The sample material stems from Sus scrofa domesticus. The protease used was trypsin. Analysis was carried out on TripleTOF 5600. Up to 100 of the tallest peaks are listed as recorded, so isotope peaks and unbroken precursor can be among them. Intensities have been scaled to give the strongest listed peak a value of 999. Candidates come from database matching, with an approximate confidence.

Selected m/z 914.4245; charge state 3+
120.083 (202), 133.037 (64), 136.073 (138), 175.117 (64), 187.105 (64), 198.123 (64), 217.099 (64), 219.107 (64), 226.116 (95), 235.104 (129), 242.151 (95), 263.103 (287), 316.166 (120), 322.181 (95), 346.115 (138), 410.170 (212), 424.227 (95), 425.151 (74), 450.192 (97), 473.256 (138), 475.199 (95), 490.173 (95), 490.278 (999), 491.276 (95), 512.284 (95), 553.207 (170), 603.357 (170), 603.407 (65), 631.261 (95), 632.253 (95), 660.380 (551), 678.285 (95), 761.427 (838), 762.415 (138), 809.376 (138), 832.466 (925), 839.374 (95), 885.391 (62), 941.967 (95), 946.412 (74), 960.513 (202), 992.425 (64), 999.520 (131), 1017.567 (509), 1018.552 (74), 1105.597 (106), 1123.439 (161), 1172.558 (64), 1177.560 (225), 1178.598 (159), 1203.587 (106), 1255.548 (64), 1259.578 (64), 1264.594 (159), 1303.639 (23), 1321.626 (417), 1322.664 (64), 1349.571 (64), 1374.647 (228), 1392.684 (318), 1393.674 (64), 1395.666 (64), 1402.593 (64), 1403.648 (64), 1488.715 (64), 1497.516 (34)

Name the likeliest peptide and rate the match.
FDFMGTC[Carbamidomethyl]TYLLAGSC[Carbamidomethyl]GQATGLPAFR [99%]

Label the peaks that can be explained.
490.28 → y4
832.47 → y8
761.43 → y7
660.38 → y6
1017.57 → y10
1321.63 → y13
1392.68 → y14
263.10 → b2
1374.65 → y14-H2O
1177.56 → y11
410.17 → b3
120.08 → immonium F
960.51 → y9
603.36 → y5
1123.44 → b9
1264.59 → y12
473.26 → y4-NH3
136.07 → immonium Y
346.12 → int C[Carbamidomethyl]GQ
999.52 → y10-H2O
235.10 → a2
316.17 → int PAF
242.15 → int LAG
322.18 → y2
941.97 → y18 2+
175.12 → y1
1349.57 → b11
1402.59 → b12-H2O
1488.72 → y15-NH3
1303.64 → y13-H2O

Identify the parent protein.
Fc gamma binding protein (FCGBP, A0A8D1ZJ65), residues 437 to 461.

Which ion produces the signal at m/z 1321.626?
m/z 1321.626 is assigned as y13, that is, the last 13 residues (GSCGQATGLPAFR), charge 1+.

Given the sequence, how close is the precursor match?
Theory gives m/z 914.4222; the error is then +2.5 ppm.

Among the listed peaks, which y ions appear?
y1, y2, y4, y5, y6, y7, y8, y9, y10, y11, y12, y13, y14 and y18.